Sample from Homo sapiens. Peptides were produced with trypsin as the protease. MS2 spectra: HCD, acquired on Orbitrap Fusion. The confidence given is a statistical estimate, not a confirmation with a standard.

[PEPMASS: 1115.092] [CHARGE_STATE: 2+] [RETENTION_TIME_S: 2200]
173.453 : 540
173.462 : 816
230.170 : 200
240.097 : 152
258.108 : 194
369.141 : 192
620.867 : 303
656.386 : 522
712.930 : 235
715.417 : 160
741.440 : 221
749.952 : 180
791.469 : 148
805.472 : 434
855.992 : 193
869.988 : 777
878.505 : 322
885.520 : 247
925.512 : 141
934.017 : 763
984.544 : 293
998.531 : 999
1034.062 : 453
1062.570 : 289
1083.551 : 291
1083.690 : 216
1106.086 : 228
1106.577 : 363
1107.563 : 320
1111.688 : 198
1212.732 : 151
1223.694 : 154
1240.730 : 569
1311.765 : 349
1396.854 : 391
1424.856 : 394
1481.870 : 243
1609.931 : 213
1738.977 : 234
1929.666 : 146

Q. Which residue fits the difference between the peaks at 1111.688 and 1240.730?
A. A difference of 129.042 is observed; it matches glutamate (E), residue mass 129.043.

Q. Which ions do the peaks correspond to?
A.
715.417: b4
885.520: b6 +GL
1111.688: b8 +LL
1240.730: b9 +E
620.867: b9++
1311.765: b10 +A
656.386: b10++
1424.856: b11 +L
712.930: b11++
1481.870: b12 +G
741.440: b12++
1609.931: b13 +Q
805.472: b13++
1738.977: b14 +E
869.988: b14++
934.017: b15++ +Q
998.531: b16++ +E
1034.062: b17++ +A
1062.570: b18++ +G
1223.694: b9-NH3
925.512: b15-NH3++
1083.690: a8
1212.732: a9
1396.854: a11
1106.086: prec-H2O++
1106.577: prec-NH3++
240.097: int(QE-H2O)
258.108: int(QE)
230.170: cleaved tag

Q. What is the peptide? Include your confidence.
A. (+229.16)-RTPMGLLLEALGQEQEAGS 0.99